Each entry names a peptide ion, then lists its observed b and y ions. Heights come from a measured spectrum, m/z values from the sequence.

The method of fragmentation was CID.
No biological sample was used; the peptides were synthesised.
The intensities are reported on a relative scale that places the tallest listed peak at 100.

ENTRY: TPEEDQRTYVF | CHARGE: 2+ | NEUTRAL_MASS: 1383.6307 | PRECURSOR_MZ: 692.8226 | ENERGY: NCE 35
#peak_mz | Height | annotation
610.283 | 100 | b10++
560.749 | 57 | b9++
1120.491 | 28 | b9
642.299 | 24 | y10++
813.425 | 17 | y6
572.220 | 16 | b5
265.155 | 12 | y2
928.452 | 10 | y7
856.380 | 9 | b7
1057.495 | 9 | y8
957.427 | 8 | b8
479.217 | 7 | b8++
1186.537 | 7 | y9
457.193 | 6 | b4
1219.559 | 6 | b10
685.367 | 5 | y5
328.150 | 4 | b3
529.266 | 4 | y4
593.772 | 2 | y9++
199.108 | 1 | b2
428.218 | 1 | y3
END

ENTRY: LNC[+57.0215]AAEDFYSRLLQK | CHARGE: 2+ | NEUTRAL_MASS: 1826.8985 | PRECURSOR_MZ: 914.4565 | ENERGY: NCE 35
#peak_mz | Height | annotation
1054.604 | 100 | y8
800.893 | 92 | y13++
1169.631 | 68 | y9
1553.742 | 64 | b13
1440.748 | 48 | y12
744.473 | 41 | y6
857.914 | 39 | y14++
1298.674 | 39 | y10
1369.711 | 34 | y11
720.832 | 26 | b12++
907.536 | 25 | y7
1327.574 | 23 | b11
664.290 | 20 | b11++
774.309 | 20 | b7
1681.800 | 17 | b14
388.165 | 15 | b3
657.441 | 15 | y5
841.404 | 15 | b14++
685.359 | 10 | y11++
1171.472 | 10 | b10
275.171 | 9 | y2
501.340 | 7 | y4
659.282 | 7 | b6
777.375 | 7 | b13++
1084.440 | 7 | b9
527.806 | 6 | y8++
530.239 | 6 | b5
1600.779 | 4 | y13
459.202 | 3 | b4
921.377 | 3 | b8
454.272 | 2 | y7++
585.319 | 2 | y9++
649.841 | 1 | y10++
END

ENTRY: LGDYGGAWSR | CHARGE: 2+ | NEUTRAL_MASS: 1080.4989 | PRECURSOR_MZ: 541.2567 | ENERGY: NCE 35
#peak_mz | Height | annotation
633.310 | 100 | y6
576.289 | 36 | y5
634.283 | 32 | b7
796.374 | 32 | y7
286.140 | 30 | b3
448.230 | 26 | y3
911.401 | 25 | y8
449.203 | 24 | b4
506.225 | 17 | b5
968.422 | 17 | y9
262.151 | 15 | y2
820.362 | 12 | b8
519.267 | 10 | y4
456.204 | 6 | y8++
484.715 | 5 | y9++
171.113 | 4 | b2
563.246 | 4 | b6
175.119 | 3 | y1
398.690 | 2 | y7++
907.394 | 2 | b9
288.648 | 1 | y5++
END

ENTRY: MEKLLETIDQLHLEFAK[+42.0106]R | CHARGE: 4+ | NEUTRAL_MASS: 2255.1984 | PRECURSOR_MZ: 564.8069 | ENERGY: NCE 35
#peak_mz | Height | annotation
649.846 | 100 | y10++
709.060 | 59 | y17+++
706.388 | 34 | y11++
666.046 | 30 | y16+++
756.912 | 27 | y12++
471.261 | 22 | y11+++
528.303 | 17 | y8++
592.333 | 14 | y9++
845.444 | 14 | b7
504.944 | 13 | y12+++
471.761 | 12 | y7++
537.281 | 11 | b9++
744.396 | 11 | b6
423.225 | 9 | b7++
433.567 | 7 | y10+++
479.768 | 7 | b8++
484.590 | 7 | b12+++
615.353 | 7 | b5
261.090 | 6 | b2
692.373 | 6 | y5
821.433 | 6 | y13++
502.269 | 5 | b4
726.382 | 5 | b12++
345.224 | 4 | y2
372.702 | 4 | b6++
389.185 | 3 | b3
416.262 | 3 | y3
522.285 | 3 | b13+++
585.653 | 3 | y14+++
805.457 | 3 | y6
958.528 | 3 | b8
175.119 | 2 | y1
308.180 | 2 | b5++
395.224 | 2 | y9+++
403.232 | 2 | y6++
601.310 | 2 | b10++
614.322 | 2 | b15+++
694.703 | 2 | b17+++
847.445 | 2 | b14++
942.516 | 2 | y7
188.448 | 1 | y4+++
282.169 | 1 | y4++
346.690 | 1 | y5++
623.347 | 1 | y15+++
782.924 | 1 | b13++
934.517 | 1 | y15++
END

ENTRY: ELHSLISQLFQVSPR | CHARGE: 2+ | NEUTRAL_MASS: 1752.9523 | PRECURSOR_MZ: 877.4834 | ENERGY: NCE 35
#peak_mz | Height | annotation
1061.574 | 100 | y9
1395.763 | 96 | b12
359.204 | 83 | y3
693.393 | 78 | b6
756.420 | 70 | y13++
1174.658 | 65 | y10
846.483 | 61 | y7
974.542 | 57 | y8
733.399 | 52 | y6
580.309 | 43 | b5
458.272 | 35 | y4
586.331 | 35 | y5
1168.636 | 35 | b10
1374.774 | 35 | y12
741.901 | 30 | b13++
812.962 | 30 | y14++
272.172 | 26 | y2
380.193 | 26 | b3
1021.568 | 26 | b9
1296.695 | 26 | b11
454.745 | 17 | b8++
780.425 | 17 | b7
790.428 | 17 | b14++
1482.795 | 17 | b13
1511.833 | 17 | y13
644.375 | 13 | y11++
908.484 | 13 | b8
1287.742 | 13 | y11
467.225 | 9 | b4
487.775 | 9 | y8++
587.833 | 9 | y10++
687.891 | 9 | y12++
390.716 | 4 | b7++
531.291 | 4 | y9++
648.851 | 4 | b11++
END

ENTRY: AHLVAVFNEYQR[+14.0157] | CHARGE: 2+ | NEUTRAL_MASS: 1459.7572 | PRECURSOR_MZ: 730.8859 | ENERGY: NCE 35
#peak_mz | Height | annotation
1040.516 | 100 | y8
870.410 | 93 | y6
591.361 | 71 | b6
969.479 | 67 | y7
1139.584 | 61 | y9
322.187 | 58 | b3
1252.668 | 54 | y10
492.293 | 40 | b5
723.342 | 37 | y5
421.256 | 31 | b4
695.367 | 18 | y11++
609.299 | 14 | y4
738.430 | 14 | b7
480.257 | 12 | y3
981.515 | 12 | b9
209.103 | 10 | b2
852.473 | 9 | b8
1272.637 | 9 | b11
1144.579 | 8 | b10
520.762 | 6 | y8++
626.838 | 6 | y10++
317.193 | 5 | y2
426.740 | 3 | b8++
485.243 | 3 | y7++
572.793 | 3 | b10++
369.719 | 2 | b7++
570.296 | 2 | y9++
636.822 | 2 | b11++
296.184 | 1 | b6++
435.709 | 1 | y6++
END

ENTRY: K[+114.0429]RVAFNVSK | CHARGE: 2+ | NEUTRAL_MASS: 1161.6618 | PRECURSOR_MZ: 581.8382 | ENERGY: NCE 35
#peak_mz | Height | annotation
415.735 | 100 | b6++
929.532 | 53 | b7
830.463 | 32 | b6
1016.564 | 25 | b8
234.145 | 22 | y2
716.420 | 16 | b5
465.269 | 15 | b7++
508.785 | 11 | b8++
569.352 | 9 | b4
399.246 | 8 | b2
333.213 | 7 | y3
447.256 | 4 | y4
764.430 | 4 | y7
358.714 | 3 | b5++
498.315 | 3 | b3
594.325 | 3 | y5
665.362 | 3 | y6
285.180 | 2 | b4++
460.769 | 2 | y8++
382.719 | 1 | y7++
END